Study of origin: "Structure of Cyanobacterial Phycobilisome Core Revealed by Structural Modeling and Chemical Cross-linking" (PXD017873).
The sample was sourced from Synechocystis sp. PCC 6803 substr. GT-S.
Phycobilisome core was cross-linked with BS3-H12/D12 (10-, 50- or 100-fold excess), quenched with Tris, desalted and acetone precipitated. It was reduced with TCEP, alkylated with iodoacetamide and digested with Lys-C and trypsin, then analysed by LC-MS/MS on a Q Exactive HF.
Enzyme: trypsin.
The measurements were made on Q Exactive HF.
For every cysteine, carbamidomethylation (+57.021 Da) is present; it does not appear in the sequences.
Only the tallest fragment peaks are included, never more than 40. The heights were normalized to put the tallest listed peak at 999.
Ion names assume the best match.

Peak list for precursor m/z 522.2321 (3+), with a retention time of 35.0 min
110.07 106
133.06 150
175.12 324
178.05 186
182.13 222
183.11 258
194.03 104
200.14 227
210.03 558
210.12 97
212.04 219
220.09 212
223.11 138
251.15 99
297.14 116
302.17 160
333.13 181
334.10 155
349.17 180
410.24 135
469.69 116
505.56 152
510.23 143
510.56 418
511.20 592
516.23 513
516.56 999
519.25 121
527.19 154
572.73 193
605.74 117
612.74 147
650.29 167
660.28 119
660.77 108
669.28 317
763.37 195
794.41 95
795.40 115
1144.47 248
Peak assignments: 175.12 [y1], 519.25 [y4], 650.29 [y5], 763.37 [y6], 612.74 [y10++], 669.28 [y11++], 660.28 [y11-H2O++], 660.77 [y11-NH3++], 210.12 [b2-H2O], 200.14 [a2], 516.23 [p-H2O+++], 516.56 [p-NH3+++], 110.07 [H immonium]
Peptide call: QVLGNDHLMSQER with a calcium ion in place of two protons (+37.947 Da) (unlocalised) (0.90)